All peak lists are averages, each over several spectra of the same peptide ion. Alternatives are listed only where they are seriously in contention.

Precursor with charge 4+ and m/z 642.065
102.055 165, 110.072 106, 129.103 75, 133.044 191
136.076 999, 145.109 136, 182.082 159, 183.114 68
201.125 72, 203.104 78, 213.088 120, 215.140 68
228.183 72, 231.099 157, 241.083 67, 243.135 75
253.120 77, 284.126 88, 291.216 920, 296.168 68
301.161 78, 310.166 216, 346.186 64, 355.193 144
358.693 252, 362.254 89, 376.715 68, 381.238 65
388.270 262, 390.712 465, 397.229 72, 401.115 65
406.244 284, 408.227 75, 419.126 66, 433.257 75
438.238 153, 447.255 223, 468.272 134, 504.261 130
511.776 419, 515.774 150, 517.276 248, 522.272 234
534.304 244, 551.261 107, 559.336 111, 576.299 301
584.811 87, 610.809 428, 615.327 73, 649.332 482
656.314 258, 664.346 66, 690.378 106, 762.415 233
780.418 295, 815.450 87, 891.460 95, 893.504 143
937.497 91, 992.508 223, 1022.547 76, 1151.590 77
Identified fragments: 291.216 is y1 +K(itraq4) | 406.244 is y2 +D | 534.304 is y3 +Q | 649.332 is y4 +D | 762.415 is y5 +I | 891.460 is y6 +E | 992.508 is y7 +T | 381.238 is b2 +(itraq4)-VH | 468.272 is b3 +S | 355.193 is b6++ +PSG | 780.418 is b7 +A | 390.712 is b7++ | 893.504 is b8 +L | 447.255 is b8++ | 1022.547 is b9 +E | 511.776 is b9++ | 1151.590 is b10 +E | 576.299 is b10++ | 656.314 is b11++ +C(cam) | 517.276 is y3-NH3 | 346.186 is b6-H2O++ | 183.114 is int VT-H2O | 201.125 is int VT | 203.104 is int TE-CO | 213.088 is int TE-H2O | 215.140 is int LE-CO | 231.099 is int TE | 243.135 is int LE | 401.115 is int EEC(cam)-H2O | 419.126 is int EEC(cam) | 102.055 is Imm-E | 110.072 is Imm-H | 133.044 is Imm-C(cam) | 136.076 is Imm-Y | 145.109 is tag ion
Plausible peptides:
  (itraq4)-VHSPSGALEEC(cam)YVTEIDQDK(itraq4) (secure, 99%)
Formula: C104[13C]6H173N27[15N]2O39S | Matched intensity: 68% | Order not shown by the fragments: V1-H2, P4-G6, Y12-V13

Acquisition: Sampled organism(s): Plasmodium falciparum. Peptide fragmentation: HCD.